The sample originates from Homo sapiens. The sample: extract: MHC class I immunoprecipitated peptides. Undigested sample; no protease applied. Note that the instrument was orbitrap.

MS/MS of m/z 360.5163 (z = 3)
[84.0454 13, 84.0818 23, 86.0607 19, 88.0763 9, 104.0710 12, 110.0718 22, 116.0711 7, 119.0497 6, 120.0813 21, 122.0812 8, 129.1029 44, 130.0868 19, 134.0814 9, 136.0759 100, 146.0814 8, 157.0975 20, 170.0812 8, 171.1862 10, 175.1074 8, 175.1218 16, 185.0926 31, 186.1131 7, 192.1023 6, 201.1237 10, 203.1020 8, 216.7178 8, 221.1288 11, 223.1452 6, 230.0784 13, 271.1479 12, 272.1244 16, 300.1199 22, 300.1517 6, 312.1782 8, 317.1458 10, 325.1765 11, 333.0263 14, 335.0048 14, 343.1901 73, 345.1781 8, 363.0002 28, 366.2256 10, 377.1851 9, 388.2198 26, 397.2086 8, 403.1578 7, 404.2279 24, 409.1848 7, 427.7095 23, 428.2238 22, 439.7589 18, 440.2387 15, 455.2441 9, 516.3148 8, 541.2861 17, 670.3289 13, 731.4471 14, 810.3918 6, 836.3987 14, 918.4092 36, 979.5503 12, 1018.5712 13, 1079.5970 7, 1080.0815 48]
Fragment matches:
ion	m/z
H immonium	110.0718
a(2)	129.1029
b(2)	157.0975
y(1)	175.1218
y(2)	312.1782
b(4)	428.2238
y(4)	440.2387
ID: GVRDPDGAHR
Estimated confidence: 0.90
Precursor mass error: +0.2 ppm
Bond coverage: 5 of 9
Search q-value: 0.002
Neutral mass: 1078.527 Da